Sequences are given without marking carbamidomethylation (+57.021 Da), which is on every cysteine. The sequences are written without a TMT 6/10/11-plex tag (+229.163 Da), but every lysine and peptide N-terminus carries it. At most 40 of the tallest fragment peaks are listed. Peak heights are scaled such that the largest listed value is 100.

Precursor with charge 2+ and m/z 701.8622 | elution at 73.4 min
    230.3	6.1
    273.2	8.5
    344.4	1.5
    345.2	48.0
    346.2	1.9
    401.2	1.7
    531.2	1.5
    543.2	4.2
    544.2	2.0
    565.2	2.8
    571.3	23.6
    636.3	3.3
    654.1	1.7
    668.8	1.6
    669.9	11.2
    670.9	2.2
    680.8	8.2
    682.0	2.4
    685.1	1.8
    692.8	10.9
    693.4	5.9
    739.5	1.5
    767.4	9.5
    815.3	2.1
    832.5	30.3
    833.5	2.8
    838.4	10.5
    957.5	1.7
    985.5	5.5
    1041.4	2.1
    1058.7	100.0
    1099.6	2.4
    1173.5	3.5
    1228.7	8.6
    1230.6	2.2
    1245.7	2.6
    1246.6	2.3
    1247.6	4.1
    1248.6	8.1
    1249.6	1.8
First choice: DPEPVAFNER [0.99]
Elemental formula: C59[13C]4H96N15[15N]O20
Intensity explained: 76%
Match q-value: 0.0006
Protein: U3 small nucleolar RNA-associated protein 6 (PAPYR_1408, A0ABQ8USW3)
Species: Paratrimastix pyriformis
Residues whose order the peaks leave open: P2-E3, P4-V5
Annotation: 1058.7 [y9] | 345.2 [b1] | 832.5 [y7] | 571.3 [b3] | 692.8 [p-H2O^2] | 838.4 [b6] | 767.4 [b5] | 1228.7 [b9] | 985.5 [b7] | 543.2 [a3] | 636.3 [y5] | 833.5 [y7 iso1] | 565.2 [y4] | 1099.6 [b8] | 815.3 [y7-NH3] | 1041.4 [y9-NH3] | 401.2 [y3-NH3]

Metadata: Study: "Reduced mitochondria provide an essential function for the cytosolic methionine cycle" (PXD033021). The sample is from Paratrimastix pyriformis. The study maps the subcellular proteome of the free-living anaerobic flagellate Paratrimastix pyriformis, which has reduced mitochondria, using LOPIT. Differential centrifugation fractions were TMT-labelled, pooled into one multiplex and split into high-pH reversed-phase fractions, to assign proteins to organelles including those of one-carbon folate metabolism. The digest was prepared with trypsin. These are CID spectra acquired on Orbitrap Fusion. Low-resolution MS/MS; allow 0.5 m/z on fragment masses.